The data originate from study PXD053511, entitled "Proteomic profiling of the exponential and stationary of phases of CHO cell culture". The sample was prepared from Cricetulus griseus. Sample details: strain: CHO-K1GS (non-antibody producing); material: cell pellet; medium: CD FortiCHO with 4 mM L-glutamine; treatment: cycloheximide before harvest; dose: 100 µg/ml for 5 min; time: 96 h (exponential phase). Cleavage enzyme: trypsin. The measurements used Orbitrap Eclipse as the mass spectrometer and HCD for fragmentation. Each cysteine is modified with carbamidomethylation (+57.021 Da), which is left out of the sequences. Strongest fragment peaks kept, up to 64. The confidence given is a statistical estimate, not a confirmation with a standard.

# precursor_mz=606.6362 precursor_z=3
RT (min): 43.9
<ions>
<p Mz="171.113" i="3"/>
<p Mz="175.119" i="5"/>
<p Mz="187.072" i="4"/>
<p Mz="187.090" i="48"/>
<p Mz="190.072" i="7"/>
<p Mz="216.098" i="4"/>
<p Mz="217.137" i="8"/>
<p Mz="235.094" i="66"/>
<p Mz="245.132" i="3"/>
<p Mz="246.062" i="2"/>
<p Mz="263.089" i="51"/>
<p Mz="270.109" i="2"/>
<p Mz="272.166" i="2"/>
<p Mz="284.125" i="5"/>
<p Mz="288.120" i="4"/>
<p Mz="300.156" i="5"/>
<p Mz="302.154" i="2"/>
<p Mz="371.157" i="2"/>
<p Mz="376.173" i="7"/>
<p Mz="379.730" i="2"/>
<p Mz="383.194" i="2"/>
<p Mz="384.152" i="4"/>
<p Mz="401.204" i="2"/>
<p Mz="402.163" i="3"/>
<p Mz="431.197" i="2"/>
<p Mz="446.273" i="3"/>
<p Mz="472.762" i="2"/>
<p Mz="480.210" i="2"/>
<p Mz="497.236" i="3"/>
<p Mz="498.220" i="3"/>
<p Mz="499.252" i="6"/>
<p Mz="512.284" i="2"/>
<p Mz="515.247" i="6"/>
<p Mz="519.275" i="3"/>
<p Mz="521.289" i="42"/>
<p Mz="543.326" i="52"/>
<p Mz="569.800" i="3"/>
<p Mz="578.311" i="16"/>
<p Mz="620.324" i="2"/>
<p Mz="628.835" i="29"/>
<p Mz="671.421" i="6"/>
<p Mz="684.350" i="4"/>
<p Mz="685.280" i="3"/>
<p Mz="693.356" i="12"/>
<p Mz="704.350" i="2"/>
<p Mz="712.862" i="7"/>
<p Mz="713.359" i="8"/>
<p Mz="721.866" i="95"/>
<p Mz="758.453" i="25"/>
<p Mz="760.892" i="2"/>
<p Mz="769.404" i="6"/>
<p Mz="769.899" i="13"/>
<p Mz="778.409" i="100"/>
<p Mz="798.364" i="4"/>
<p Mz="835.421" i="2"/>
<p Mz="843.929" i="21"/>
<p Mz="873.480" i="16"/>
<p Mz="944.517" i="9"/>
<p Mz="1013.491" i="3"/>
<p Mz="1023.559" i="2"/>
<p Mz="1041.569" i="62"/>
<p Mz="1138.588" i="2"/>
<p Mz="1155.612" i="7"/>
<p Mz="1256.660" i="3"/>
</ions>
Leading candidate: MMLGETNPADSKPGTIR (near certain, 99%)
Modified residues: none; Elemental formula: C75H128N22O26S2; Intensity explained: 89%; Backbone bonds with an ion: 14 of 16; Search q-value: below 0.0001; From protein: Nucleoside diphosphate kinase (LOC100765627, G3HBD3); Residues: 89-105; Protein's organism: Cricetulus griseus; Neutral mass: 1816.887 Da; Residues whose order the peaks leave open: G14-I16
Peak annotations:
m/z 171.113: LG internal
m/z 175.119: y1
m/z 187.072: GE internal
m/z 216.098: TN internal
m/z 217.137: ML-28 internal
m/z 235.094: a2
m/z 245.132: ML internal
m/z 263.089: b2
m/z 270.109: GET-18 internal
m/z 272.166: y5(2+)
m/z 284.125: PAD internal
m/z 288.120: GET internal
m/z 300.156: LGE internal
m/z 302.154: MLG internal
m/z 371.157: PADS internal
m/z 376.173: b3
m/z 379.730: y7(2+)
m/z 401.204: LGET internal
m/z 402.163: GETN internal
m/z 431.197: MLGE internal
m/z 446.273: y4
m/z 472.762: y9(2+)
m/z 499.252: PADSK internal
m/z 512.284: y10-18(2+)
m/z 519.275: y15(3+)
m/z 521.289: y10(2+)
m/z 543.326: y5
m/z 569.800: y11-17(2+)
m/z 578.311: y11(2+)
m/z 620.324: y12-17(2+)
m/z 628.835: y12(2+)
m/z 671.421: y6
m/z 684.350: y13-18(2+)
m/z 693.356: y13(2+)
m/z 712.862: y14-18(2+)
m/z 713.359: y14-17(2+)
m/z 721.866: y14(2+)
m/z 758.453: y7
m/z 769.404: y15-18(2+)
m/z 769.899: y15-17(2+)
m/z 778.409: y15(2+)
m/z 835.421: y16-17(2+)
m/z 843.929: y16(2+)
m/z 873.480: y8
m/z 944.517: y9
m/z 1023.559: y10-18
m/z 1041.569: y10
m/z 1138.588: y11-17
m/z 1155.612: y11
m/z 1256.660: y12